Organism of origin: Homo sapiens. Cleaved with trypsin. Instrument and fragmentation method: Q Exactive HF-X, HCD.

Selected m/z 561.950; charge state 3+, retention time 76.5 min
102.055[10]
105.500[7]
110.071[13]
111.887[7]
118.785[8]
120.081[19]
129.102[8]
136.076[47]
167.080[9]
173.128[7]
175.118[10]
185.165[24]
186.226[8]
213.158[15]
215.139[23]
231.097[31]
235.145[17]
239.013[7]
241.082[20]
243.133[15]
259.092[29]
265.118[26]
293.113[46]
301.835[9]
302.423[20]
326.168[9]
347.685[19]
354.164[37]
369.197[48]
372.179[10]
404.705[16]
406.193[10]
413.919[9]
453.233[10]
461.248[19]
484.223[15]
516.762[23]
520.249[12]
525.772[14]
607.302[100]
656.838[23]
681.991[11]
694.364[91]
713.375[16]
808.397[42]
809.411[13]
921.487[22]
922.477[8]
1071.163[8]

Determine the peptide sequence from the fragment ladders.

Since the precursor at m/z 561.950 has charge 3+, its neutral mass is 1682.828 Da.

Take water plus a proton (19.018) as the start and read the y series from the C-terminus:
y1 175.118: +156.100 = R
y2 369.197: +194.079 = H(+57.02)
y3 484.223: +115.026 = D
y5 694.364: +210.141 = perhaps L/I + P (order unknown)
y6 808.397: +114.033 = N
y7 921.487: +113.090 = L/I
The whole peptide (MH+) lies 762.35 above the last y ion, matching a gap (residues unknown)

Reading the b ions from the N-terminus, with a proton (1.007) as the start:
b2 259.092: +258.085 = a gap consistent with E + E
b3 372.179: +113.087 = L/I

Between the cleavages of b 372.179 and y 921.487, by the precursor mass: 391.18 = a gap (residues unknown)

What the steps support is (258.085 Da)L(391.18 Da)LN(210.141 Da)DH(cam)R; they leave the rest open. Mass does not tell L from I, so L stands for either.

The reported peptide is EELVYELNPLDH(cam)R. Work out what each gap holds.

258.085: EE, 258.085 by calculation
391.18: VYE, 391.174 by calculation
210.141: PL, 210.137 by calculation
Calculated mass 1682.826 Da; observed 1682.828 Da.

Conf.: highly likely
Identified fragments: 102.055 = a1 | 110.071 = imm. H | 136.076 = imm. Y | 175.118 = y1 | 185.165 = int LV-CO | 213.158 = int LV | 215.139 = int EL-CO | 231.097 = a2 | 241.082 = b2-H2O | 243.133 = int EL | 259.092 = b2 | 265.118 = int YE-CO | 293.113 = int YE | 326.168 = int PLD | 347.685 = y5++ | 354.164 = b3-H2O | 369.197 = y2 | 372.179 = b3 | 404.705 = y6++ | 453.233 = b4-H2O | 461.248 = y7++ | 484.223 = y3 | 516.762 = y8-H2O++ | 520.249 = int PLDH(cam) | 525.772 = y8++ | 607.302 = y9++ | 656.838 = y10++ | 694.364 = y5 | 713.375 = y11++ | 808.397 = y6 | 921.487 = y7